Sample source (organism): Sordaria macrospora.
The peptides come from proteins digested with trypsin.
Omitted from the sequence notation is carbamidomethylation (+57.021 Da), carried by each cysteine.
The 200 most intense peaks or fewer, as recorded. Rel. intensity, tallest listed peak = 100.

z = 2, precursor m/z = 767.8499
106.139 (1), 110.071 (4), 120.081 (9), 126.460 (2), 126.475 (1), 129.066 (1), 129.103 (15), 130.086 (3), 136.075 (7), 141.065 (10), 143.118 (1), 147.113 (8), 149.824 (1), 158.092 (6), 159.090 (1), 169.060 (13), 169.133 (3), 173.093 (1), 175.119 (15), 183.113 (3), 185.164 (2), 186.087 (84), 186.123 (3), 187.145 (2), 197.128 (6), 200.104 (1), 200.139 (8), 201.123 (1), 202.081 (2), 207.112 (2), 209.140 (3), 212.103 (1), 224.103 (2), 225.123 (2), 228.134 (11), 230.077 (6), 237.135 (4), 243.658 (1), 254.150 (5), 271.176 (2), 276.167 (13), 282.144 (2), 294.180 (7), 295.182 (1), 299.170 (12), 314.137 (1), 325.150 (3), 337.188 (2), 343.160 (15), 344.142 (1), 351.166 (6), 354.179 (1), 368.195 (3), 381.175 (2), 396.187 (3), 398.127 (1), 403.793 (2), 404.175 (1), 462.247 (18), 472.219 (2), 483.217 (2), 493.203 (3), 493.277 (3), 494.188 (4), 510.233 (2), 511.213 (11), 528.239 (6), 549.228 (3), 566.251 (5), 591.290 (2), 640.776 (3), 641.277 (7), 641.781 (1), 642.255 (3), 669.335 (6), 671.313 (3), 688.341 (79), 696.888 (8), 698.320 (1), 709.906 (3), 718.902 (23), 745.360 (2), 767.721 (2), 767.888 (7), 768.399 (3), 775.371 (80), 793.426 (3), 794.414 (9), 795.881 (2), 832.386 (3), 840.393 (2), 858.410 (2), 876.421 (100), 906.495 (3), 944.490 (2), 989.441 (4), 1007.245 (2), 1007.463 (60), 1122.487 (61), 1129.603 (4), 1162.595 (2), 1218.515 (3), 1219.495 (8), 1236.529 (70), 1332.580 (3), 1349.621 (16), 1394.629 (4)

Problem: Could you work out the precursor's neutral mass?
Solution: 1533.685 Da, calculated as (m/z − 1.00728) × 2.

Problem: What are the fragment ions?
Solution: y1 at 175.12, y2 at 276.17, y3 at 462.25, y4 at 591.29, y5 at 688.34, y6 at 775.37, y7 at 876.42, y8 at 1007.46, y9 at 1122.49, y10 at 1236.53, y11 at 1349.62, b2 at 186.09, b3 at 299.17, b5 at 528.24, y5-17 at 671.31, y7-18 at 858.41, y8-18 at 989.44, y10-18 at 1218.52, y10-17 at 1219.50, y11-17 at 1332.58, b2-17 at 169.06, b3-17 at 282.14, b4-17 at 396.19, b5-18 at 510.23, b5-17 at 511.21, b6-18 at 641.28, b6-17 at 642.26, a2 at 158.09, a3 at 271.18, NL-28 internal at 200.14, ND-28 internal at 202.08, NL internal at 228.13, ND internal at 230.08, SPE internal at 314.14, LND internal at 343.16, Imm-W at 159.09

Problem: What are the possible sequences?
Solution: ANLNDMTSPEWTR
Est. probability: 0.99
Alternatives: none

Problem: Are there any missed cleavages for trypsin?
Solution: The peptide contains none.

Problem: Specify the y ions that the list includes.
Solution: y1, y2, y3, y4, y5, y6, y7, y8, y9, y10 and y11.

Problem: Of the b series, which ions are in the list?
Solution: b2, b3 and b5.

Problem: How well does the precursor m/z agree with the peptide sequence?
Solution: The calculated m/z comes out at 767.8514, for an error of -1.9 ppm.